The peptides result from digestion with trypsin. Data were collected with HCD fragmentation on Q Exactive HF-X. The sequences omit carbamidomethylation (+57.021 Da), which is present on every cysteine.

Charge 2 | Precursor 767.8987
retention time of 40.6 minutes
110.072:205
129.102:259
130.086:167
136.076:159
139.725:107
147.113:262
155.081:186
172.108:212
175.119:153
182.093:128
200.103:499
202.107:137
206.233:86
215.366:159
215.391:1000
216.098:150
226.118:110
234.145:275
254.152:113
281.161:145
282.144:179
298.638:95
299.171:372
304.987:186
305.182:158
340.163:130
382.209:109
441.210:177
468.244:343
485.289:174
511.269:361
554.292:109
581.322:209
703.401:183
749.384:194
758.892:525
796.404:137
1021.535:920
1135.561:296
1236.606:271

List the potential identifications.
QAVTNPQNTIYASK
Posterior probability: 99%
Close rivals: none

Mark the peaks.
  129.102 y1-H2O
  130.086 y1-NH3
  136.076 imm(Y)
  147.113 y1
  172.108 a2
  182.093 b2-H2O
  200.103 b2
  216.098 TN internal
  226.118 PQ internal
  234.145 y2
  281.161 b3-H2O
  282.144 b3-NH3
  299.171 b3
  305.182 y3
  340.163 NPQ internal
  382.209 b4-H2O
  441.210 TNPQ internal
  468.244 y4
  511.269 y9^2+
  554.292 PQNTI internal
  581.322 y5
  758.892 precursor-H2O^2+
  1021.535 y9
  1135.561 y10
  1236.606 y11

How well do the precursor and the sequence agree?
The computed m/z is 767.8966; the error is therefore +2.7 ppm.

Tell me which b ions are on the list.
b2 and b3.